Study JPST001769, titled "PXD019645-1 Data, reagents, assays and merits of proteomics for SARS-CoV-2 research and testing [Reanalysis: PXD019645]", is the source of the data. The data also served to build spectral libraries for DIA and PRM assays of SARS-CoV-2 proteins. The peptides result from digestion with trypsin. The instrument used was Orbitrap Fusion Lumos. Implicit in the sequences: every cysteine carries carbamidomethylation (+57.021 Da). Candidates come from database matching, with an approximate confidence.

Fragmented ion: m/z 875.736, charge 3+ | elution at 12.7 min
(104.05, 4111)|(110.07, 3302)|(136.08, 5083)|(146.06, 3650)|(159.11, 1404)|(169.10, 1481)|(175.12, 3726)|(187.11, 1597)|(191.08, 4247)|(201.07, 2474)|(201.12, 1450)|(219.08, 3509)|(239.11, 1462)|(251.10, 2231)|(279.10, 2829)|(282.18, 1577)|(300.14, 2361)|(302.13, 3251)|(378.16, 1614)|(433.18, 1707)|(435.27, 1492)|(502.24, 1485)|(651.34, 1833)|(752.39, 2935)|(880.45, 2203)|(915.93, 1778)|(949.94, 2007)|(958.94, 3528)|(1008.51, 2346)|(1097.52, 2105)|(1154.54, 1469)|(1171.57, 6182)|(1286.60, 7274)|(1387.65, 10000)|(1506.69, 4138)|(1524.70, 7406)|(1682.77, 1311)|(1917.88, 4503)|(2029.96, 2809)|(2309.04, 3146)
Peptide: MSVDYISFSAHTDYQQTSEFIR
Posterior probability: 99%
Alternatives: none
PTMs: none | Chemical formula: C116H169N29O39S | Monoisotopic mass: 2624.1853 Da | Explained intensity: 85% | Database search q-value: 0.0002 | Neutral mass: 2624.186 Da
Ion assignments: immonium M (104.05), immonium H (110.07), immonium Y (136.08), int. SV-CO (159.11), int. SV-H2O (169.10), y1 (175.12), int. SV (187.11), a2 (191.08), b2-H2O (201.07), int. IS (201.12), b2 (219.08), int. HT (239.11), int. DY-CO (251.10), int. DY (279.10), b3-H2O (300.14), int. SVD (302.13), int. VDY (378.16), b4 (433.18), y3 (435.27), y5 (651.34), y6 (752.39), y7 (880.45), y16-H2O^2+ (949.94), y16^2+ (958.94), y8 (1008.51), y19^2+ (1154.54), y9 (1171.57), y10 (1286.60), y11 (1387.65), y12-H2O (1506.69), y12 (1524.70), y14 (1682.77), y17 (2029.96)